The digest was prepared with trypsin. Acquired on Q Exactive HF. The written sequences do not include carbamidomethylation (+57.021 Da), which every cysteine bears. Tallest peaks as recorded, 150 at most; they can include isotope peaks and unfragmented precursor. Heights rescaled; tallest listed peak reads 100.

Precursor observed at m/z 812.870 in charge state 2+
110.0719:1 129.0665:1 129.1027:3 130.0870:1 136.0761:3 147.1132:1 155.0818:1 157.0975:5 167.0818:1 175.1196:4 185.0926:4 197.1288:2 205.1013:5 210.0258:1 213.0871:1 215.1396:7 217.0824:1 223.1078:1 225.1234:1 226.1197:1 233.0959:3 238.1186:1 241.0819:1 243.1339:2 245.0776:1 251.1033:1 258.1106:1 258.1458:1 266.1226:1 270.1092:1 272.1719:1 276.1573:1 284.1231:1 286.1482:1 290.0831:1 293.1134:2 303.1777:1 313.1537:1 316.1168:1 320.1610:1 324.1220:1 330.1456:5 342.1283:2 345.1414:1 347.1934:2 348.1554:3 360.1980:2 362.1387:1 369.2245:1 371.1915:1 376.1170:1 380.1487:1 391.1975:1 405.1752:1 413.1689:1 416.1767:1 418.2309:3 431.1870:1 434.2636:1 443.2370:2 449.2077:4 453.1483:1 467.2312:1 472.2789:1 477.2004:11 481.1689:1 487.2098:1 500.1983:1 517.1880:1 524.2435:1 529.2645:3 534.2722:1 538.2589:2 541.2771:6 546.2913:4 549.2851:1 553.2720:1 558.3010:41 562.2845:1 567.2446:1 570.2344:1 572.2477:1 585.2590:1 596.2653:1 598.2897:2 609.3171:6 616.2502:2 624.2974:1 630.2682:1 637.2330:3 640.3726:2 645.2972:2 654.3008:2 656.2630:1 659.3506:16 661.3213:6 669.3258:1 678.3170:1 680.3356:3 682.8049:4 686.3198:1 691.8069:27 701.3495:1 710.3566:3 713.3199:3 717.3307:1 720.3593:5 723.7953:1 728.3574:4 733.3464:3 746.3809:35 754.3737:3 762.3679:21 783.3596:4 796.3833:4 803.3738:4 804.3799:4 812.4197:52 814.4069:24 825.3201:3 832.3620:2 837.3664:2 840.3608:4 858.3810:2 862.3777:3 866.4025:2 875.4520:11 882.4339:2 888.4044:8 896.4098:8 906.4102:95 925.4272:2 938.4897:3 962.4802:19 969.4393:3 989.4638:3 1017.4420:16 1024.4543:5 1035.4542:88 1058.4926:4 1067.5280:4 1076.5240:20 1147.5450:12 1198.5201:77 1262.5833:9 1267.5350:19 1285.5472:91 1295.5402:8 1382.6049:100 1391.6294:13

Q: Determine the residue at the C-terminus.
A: Arginine, written R.

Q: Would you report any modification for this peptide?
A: Nope.

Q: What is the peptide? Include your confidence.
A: EIPSYECSTPTGQR, almost certain

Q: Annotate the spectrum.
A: y1 175.12; y2 303.18; y3 360.20; y5 558.30; y6 659.35; y7 746.38; y8 906.41; y9 1035.45; y10 1198.52; y11 1285.55; y12 1382.60; y12++ 691.81; b2 243.13; y2-NH3 286.15; y4-H2O 443.24; y5-NH3 541.28; y8-H2O 888.40; y9-H2O 1017.44; y11-H2O 1267.54; y12-H2O++ 682.80; b2-H2O 225.12; a2 215.14; internal-PS-CO 157.10; internal-PS-H2O 167.08; internal-PS 185.09; internal-SY-CO 223.11; internal-SY 251.10; internal-EC 290.08; internal-YE 293.11; internal-PSY-H2O 330.15; internal-PSY 348.16; internal-SYE-H2O 362.14; internal-SYE 380.15; internal-YEC 453.15; internal-PSYE 477.20; internal-PSYEC 637.23; immonium Y 136.08

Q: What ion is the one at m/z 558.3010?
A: m/z 558.3010 is due to y5, that is, the last 5 residues (PTGQR), charge 1+.